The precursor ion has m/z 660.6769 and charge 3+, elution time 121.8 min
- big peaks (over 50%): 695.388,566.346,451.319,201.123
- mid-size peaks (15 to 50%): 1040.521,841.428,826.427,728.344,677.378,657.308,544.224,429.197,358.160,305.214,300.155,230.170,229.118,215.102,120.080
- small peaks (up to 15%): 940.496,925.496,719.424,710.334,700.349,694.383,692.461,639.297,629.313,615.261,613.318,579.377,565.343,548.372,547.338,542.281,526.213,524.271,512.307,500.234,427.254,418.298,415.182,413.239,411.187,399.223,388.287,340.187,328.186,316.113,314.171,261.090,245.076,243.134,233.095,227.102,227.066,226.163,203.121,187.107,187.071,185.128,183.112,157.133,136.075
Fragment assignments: [(451.319, "y1"), (226.163, "y1++"), (566.346, "y2"), (695.388, "y3"), (826.427, "y4"), (925.496, "y5"), (1040.521, "y6"), (229.118, "b2"), (300.155, "b3"), (415.182, "b4"), (544.224, "b5"), (657.308, "b6"), (728.344, "b7"), (841.428, "b8"), (940.496, "b9"), (677.378, "y3-H2O"), (526.213, "b5-H2O"), (639.297, "b6-H2O"), (710.334, "b7-H2O"), (201.123, "a2"), (629.313, "a6"), (700.349, "a7"), (157.133, "int(LA-CO)"), (185.128, "int(LA)"), (187.071, "int(AD)"), (187.107, "int(VD-CO)"), (215.102, "int(VD)"), (227.066, "int(DE-H2O)"), (233.095, "int(ME-CO)"), (243.134, "int(EL)"), (245.076, "int(DE)"), (261.090, "int(ME)"), (314.171, "int(ELA)"), (316.113, "int(ADE)"), (328.186, "int(LVD)"), (358.160, "int(DEL)"), (399.223, "int(ALVD)"), (427.254, "int(ELAL)"), (429.197, "int(LADE)"), (305.214, "intact tag")]
Proposed sequence: DLADELALVDVMEDK[+304.2071]
Conf.: 0.99
PTMs: a TMTpro tag on K15 | Molecular formula: C79[13C]7H143N17[15N]2O31S | Intensity explained: 81% | Backbone bonds with an ion: 13 of 14 | Source protein: L-lactate dehydrogenase A chain (Ldha, P06151) | Location: 43-57 | Protein's organism: Mus musculus | Neutral mass: 1979.009 Da | Order taken from the database: D1-L2

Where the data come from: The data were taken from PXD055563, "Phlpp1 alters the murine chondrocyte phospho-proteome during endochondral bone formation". The sample derives from Mus musculus. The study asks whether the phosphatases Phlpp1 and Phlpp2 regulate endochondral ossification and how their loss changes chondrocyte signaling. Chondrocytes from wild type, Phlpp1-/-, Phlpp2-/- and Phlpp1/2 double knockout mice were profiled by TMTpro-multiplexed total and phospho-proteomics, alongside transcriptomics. The sample: material: chondrocytes; extract: total protein (unenriched); fraction: 12. Digestion of the proteins employed trypsin. Instrument: Orbitrap Fusion Lumos.